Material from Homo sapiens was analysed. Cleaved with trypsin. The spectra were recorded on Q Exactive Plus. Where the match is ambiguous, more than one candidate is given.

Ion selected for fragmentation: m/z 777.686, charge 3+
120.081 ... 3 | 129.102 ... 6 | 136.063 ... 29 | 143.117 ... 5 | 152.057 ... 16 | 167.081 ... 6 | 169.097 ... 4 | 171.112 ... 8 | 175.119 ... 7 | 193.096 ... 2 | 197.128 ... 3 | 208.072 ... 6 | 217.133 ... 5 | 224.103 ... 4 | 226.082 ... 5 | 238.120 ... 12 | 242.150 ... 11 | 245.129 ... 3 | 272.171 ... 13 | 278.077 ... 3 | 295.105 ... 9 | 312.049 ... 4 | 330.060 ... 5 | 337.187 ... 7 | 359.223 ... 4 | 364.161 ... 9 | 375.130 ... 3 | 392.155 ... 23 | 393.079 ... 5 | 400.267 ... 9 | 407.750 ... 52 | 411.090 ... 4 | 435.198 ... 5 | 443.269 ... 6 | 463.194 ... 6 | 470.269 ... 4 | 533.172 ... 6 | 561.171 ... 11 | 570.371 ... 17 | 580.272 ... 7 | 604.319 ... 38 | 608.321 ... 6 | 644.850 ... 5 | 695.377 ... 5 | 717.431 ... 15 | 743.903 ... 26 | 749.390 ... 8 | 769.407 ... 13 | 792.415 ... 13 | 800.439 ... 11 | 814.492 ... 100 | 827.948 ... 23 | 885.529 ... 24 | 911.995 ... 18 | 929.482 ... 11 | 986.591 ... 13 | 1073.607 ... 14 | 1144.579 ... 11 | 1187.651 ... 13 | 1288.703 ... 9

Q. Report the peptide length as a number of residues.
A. Length: 21 residues.

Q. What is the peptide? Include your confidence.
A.
1. ENS(+79.97)PAVS(+79.97)PTTNSTAPFGLKPR | 99%

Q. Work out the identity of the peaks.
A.
175.119  y1 +R
272.171  y2 +P
400.267  y3 +K
570.371  y5 +GL
359.223  y6++ +F
814.492  y7 +P
407.750  y7++
885.529  y8 +A
443.269  y8++
1073.607  y10 +ST
1187.651  y11 +N
1288.703  y12 +T
644.850  y12++
695.377  y13++ +T
743.903  y14++ +P
411.090  b3 +ENS(+79.97)
827.948  y16-H3PO4++
911.995  y18-H3PO4++
226.082  b2-H2O
393.079  b3-H2O
561.171  b5-H2O
580.272  b6-H3PO4
143.117  internal AV-CO
169.097  internal PA
171.112  internal AV
217.133  internal PF-CO
245.129  internal PF
120.081  imm(F)

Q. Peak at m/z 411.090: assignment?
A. The peak at m/z 411.090 belongs to b3, i.e. the first 3 residues (ENS), charge 1+.